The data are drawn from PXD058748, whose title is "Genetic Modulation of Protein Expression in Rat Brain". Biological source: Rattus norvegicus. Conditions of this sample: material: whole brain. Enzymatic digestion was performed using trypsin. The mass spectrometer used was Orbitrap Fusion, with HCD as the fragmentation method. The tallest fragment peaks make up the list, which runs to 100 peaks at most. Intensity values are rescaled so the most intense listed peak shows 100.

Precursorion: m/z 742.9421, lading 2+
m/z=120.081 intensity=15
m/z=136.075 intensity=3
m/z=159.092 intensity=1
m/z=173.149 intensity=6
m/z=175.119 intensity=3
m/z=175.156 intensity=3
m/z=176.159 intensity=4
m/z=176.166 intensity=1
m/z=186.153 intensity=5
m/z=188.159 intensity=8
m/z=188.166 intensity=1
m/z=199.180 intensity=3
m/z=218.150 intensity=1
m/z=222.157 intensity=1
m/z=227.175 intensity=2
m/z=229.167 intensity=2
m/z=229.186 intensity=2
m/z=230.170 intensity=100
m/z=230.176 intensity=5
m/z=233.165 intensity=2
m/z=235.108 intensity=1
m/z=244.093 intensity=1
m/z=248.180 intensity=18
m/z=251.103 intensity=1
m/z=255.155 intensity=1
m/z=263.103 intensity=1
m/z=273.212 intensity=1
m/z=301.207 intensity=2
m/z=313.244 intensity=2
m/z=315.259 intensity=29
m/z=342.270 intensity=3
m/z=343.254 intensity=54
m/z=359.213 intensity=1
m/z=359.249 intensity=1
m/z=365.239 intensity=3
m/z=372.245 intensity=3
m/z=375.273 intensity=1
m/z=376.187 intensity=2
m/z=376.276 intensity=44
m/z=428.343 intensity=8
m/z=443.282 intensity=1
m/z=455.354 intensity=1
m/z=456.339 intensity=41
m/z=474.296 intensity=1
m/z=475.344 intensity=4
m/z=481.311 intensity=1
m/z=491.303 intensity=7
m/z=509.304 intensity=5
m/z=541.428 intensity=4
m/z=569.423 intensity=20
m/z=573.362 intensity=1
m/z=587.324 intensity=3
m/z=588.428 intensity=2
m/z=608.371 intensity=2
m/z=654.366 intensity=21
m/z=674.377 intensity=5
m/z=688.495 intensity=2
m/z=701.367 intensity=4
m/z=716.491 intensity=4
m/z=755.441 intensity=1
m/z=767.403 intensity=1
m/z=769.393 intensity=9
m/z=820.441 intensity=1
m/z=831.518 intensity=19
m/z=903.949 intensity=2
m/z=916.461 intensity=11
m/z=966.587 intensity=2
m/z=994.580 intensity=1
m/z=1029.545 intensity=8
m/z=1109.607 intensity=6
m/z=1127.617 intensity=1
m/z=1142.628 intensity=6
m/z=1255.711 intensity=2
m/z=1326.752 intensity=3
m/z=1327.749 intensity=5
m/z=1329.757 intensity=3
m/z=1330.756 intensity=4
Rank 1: [TMT6plex]-LLLFDYDK[TMT6plex] 0.99
Mods: a TMT 6/10/11-plex tag on the N-terminus and a TMT 6/10/11-plex tag on K8
Molecular formula: C66[13C]8H115N11[15N]2O18
Matched intensity: 76%
Bond coverage: 7 of 7
Protein: Ubiquitin-like modifier-activating enzyme 5 (Uba5, Q5M7A4)
Position in protein: 98-105
Protein's organism: Rattus norvegicus
Neutral mass: 1483.870 Da
Order not shown by the fragments: none
Matched peaks: y1 = 376.276, y2 = 491.303, y3 = 654.366, y4 = 769.393, y5 = 916.461, y6 = 1029.545, y7 = 1142.628, b1 = 343.254, b2 = 456.339, b3 = 569.423, b4 = 716.491, b5 = 831.518, b6 = 994.580, b7 = 1109.607, y1-NH3 = 359.249, a1 = 315.259, a2 = 428.343, a3 = 541.428, a4 = 688.495, a6 = 966.587, int LL-CO = 199.180, int LL = 227.175, int FD-CO = 235.108, int FD = 263.103, int LFD = 376.187, imm. F = 120.081, imm. Y = 136.075, tag ion = 230.170